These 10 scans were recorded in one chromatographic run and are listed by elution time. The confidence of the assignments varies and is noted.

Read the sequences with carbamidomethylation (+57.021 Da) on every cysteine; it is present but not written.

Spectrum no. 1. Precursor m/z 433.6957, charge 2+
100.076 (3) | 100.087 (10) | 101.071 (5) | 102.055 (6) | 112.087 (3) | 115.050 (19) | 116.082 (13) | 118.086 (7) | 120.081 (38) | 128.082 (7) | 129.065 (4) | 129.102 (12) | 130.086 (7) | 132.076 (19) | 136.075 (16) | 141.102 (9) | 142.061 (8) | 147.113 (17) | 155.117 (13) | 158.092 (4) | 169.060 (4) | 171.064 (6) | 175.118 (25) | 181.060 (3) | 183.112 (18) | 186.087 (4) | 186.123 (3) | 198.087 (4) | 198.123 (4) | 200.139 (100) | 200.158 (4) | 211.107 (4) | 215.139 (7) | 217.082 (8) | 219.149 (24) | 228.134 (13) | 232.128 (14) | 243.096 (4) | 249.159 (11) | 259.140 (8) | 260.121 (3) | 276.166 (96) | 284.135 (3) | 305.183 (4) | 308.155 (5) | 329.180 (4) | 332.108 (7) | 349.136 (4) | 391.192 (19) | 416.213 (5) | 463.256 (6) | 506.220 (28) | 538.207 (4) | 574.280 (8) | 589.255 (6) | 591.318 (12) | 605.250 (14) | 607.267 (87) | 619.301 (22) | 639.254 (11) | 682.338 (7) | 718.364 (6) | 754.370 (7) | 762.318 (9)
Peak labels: no assignments
Possible sequences: no peptide assigned

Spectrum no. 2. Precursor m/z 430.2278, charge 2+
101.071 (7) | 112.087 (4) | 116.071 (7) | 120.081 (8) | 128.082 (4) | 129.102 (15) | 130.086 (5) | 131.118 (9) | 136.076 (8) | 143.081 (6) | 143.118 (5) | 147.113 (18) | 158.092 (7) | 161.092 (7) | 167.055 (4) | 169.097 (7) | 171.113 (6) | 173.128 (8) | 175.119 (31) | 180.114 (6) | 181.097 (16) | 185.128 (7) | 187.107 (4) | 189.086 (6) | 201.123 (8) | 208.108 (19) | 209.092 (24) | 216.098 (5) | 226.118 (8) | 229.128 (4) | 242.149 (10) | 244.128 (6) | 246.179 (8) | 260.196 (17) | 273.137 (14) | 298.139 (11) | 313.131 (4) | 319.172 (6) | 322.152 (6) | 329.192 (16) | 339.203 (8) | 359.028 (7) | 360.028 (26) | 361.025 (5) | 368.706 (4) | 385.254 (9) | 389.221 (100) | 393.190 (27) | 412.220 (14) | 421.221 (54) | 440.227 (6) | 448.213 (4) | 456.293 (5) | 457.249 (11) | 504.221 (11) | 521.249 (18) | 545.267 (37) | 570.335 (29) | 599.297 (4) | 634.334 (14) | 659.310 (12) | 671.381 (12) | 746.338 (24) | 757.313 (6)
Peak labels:
- imm(Q), 101.071
- imm(R-NH3), 112.087
- y1-NH3, 158.092
- y1, 175.119
- b2, 242.149
- y2, 322.152
- y3-CH4SO, 329.192
- b3, 339.203
- y3, 393.190
- precursor-H2O++, 421.221
- y4-CH4SO, 457.249
- y4-NH3, 504.221
- y4, 521.249
Possible sequences:
1) LQPQAM[Oxidation]R [0.65]

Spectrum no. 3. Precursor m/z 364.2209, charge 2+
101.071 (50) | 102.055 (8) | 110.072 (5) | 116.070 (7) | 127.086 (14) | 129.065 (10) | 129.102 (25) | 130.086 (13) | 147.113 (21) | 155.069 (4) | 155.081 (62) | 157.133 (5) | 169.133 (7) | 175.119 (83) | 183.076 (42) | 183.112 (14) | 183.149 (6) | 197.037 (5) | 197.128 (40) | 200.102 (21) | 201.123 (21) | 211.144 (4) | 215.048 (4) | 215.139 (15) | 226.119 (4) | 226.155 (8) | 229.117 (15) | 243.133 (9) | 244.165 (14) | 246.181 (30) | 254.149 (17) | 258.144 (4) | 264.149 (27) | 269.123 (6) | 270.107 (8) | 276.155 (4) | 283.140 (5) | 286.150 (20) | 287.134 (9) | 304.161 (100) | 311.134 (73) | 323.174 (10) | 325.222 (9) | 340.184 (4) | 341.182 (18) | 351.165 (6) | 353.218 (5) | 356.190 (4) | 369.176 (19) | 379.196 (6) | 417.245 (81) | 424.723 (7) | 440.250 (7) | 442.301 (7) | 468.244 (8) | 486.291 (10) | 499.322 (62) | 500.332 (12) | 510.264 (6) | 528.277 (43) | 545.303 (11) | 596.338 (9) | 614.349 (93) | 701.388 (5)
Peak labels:
- y1-H2O, 129.102
- y1-NH3, 130.086
- y1, 147.113
- a2, 201.123
- b2, 229.117
- y2, 246.181
- internal GPV, 254.149
- a3, 258.144
- internal DGP, 270.107
- internal GPVV, 353.218
- internal DGPV, 369.176
- y4, 442.301
- y5, 499.322
- y6-H2O, 596.338
- y6, 614.349
Possible sequences:
1) IDGPVVK [0.85]

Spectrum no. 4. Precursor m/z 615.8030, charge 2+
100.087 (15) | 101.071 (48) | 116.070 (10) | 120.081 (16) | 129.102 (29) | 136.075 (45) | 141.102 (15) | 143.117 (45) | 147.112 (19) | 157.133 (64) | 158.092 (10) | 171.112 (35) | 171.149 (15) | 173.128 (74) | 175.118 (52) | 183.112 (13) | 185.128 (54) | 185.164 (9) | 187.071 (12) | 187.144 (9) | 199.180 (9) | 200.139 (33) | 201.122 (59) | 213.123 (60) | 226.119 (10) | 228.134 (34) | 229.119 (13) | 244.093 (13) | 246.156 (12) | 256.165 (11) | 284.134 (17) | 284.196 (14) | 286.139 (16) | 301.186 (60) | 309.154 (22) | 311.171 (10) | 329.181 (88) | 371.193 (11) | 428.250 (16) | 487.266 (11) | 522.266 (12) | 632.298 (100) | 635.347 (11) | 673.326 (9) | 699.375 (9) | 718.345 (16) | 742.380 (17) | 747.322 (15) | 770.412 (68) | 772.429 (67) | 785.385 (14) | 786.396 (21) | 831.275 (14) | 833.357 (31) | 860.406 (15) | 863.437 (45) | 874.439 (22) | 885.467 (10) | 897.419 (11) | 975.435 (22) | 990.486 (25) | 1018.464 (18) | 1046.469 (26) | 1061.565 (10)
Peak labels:
- a2, 157.133
- y1-NH3, 158.092
- y1, 175.118
- b2, 185.128
- b3, 256.165
- b4, 371.193
- y6, 632.298
- y7, 747.322
- y8, 860.406
- y9, 975.435
- y10, 1046.469
Possible sequences:
1) ALADLDPSESGR [0.90]

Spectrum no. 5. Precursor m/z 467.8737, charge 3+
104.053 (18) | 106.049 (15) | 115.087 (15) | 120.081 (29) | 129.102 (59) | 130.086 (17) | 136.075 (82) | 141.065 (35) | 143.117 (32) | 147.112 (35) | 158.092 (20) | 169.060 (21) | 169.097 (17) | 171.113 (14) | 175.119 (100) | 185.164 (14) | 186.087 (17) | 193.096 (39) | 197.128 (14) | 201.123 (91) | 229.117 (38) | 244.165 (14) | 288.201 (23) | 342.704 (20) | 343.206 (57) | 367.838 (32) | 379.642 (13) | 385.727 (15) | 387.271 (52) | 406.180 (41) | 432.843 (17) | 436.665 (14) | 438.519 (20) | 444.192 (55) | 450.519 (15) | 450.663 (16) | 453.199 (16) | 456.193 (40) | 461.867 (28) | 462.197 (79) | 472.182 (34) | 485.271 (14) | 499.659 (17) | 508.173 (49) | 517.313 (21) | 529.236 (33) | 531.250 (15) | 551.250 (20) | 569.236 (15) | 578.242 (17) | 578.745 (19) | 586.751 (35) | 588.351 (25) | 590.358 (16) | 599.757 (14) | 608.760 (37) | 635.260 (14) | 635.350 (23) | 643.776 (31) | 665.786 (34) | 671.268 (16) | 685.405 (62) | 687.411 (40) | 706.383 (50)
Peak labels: no assignments
Possible sequences: not identified

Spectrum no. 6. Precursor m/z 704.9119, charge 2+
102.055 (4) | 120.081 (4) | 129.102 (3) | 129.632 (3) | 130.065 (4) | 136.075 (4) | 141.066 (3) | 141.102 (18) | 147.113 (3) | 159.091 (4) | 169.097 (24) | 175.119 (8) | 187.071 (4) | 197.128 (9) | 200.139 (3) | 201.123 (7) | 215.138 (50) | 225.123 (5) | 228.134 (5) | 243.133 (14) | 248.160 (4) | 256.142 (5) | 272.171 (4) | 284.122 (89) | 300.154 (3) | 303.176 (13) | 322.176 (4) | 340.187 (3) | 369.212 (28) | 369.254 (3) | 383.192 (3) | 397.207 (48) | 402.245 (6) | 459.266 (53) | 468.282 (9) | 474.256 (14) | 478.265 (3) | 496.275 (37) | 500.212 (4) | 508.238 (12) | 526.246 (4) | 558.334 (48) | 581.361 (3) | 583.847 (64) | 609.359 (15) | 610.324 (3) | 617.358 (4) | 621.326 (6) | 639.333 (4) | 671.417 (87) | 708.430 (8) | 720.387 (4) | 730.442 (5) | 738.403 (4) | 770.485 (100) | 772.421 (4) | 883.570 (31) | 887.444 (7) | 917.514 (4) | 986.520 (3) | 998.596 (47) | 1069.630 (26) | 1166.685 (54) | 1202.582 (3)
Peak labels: no assignments
Possible sequences: unidentified

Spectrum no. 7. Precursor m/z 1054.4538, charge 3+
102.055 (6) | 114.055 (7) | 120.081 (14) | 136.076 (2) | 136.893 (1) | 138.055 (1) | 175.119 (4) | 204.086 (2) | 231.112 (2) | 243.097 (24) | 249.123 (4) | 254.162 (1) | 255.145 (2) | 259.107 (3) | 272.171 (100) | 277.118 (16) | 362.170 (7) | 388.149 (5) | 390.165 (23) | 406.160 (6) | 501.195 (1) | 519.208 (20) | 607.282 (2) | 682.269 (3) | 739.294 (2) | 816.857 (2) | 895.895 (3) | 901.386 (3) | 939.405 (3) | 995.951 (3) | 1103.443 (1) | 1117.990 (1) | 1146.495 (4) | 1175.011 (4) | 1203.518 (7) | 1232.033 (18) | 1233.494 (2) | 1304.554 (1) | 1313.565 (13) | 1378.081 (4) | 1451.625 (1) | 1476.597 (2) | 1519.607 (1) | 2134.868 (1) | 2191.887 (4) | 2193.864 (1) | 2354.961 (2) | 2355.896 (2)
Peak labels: no assignments
Possible sequences: not identified

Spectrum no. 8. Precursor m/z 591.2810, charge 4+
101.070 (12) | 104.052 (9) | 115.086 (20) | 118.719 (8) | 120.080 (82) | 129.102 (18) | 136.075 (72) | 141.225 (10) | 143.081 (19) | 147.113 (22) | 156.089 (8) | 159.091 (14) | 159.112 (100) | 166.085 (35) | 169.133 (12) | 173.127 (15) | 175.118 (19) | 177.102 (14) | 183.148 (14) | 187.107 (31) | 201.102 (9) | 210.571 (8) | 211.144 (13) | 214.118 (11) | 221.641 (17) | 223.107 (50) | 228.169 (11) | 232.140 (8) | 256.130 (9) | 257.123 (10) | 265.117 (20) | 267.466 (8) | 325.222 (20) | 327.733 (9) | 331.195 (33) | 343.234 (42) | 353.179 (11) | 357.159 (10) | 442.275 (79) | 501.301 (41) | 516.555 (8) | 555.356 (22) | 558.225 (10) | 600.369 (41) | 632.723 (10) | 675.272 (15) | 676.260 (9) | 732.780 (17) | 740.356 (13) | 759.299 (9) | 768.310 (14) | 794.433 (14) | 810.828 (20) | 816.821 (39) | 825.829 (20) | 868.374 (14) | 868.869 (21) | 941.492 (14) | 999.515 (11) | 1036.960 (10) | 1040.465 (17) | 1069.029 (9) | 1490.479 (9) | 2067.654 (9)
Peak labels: no assignments
Possible sequences: none found

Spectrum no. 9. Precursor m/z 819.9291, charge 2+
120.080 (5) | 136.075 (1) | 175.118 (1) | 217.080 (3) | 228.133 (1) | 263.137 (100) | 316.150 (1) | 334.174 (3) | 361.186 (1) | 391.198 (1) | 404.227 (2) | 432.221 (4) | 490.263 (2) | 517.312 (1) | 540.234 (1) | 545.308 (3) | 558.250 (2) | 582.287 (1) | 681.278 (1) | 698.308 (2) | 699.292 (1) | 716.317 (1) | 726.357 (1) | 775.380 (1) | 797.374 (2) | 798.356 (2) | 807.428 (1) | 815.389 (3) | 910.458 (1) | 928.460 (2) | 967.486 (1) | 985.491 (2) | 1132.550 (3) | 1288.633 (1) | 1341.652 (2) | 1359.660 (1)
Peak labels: no assignments
Possible sequences: none found

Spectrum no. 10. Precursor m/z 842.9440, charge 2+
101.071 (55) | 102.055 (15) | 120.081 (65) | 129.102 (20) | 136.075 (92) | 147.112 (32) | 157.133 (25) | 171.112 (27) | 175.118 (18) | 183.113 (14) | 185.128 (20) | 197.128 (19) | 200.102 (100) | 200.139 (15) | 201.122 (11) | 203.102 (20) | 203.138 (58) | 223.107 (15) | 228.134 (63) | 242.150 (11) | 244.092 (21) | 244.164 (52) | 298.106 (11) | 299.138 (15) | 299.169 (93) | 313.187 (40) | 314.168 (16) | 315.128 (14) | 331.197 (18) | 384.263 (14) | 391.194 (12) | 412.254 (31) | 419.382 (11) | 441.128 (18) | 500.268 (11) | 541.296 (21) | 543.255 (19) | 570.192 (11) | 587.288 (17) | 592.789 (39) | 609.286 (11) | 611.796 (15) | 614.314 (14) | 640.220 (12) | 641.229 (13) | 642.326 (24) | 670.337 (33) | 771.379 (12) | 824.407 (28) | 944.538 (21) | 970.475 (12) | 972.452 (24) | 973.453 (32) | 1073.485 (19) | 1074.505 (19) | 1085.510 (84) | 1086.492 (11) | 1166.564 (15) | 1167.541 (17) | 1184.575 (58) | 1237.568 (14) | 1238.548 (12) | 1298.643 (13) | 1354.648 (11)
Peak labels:
- imm(Q), 101.071
- imm(E), 102.055
- a2, 157.133
- b2, 185.128
- y2, 203.138
- b3, 299.169
- y3-H2O, 313.187
- y3-NH3, 314.168
- internal AQD, 315.128
- y3, 331.197
- b4, 412.254
- b5, 541.296
- b6, 670.337
- b7, 771.379
- b8-H2O, 824.407
- b9, 970.475
- b10, 1085.510
- b11-H2O, 1166.564
- b11-NH3, 1167.541
- b11, 1184.575
Possible sequences:
1) ALNLEETAQDVVAQIA [0.99]

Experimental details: The sample derives from Marchantia polymorpha. Conditions of this sample: run type: fraction series; material: thallus with rhizoids; pooled conditions: Tak-1, Tak-2, Mpfer-1, Mpmri-1; extract: strong cation exchange fractionation; fraction: SCX fraction 5. Protease for the digest: trypsin. MS instrument: Q Exactive Plus | fragmentation: HCD.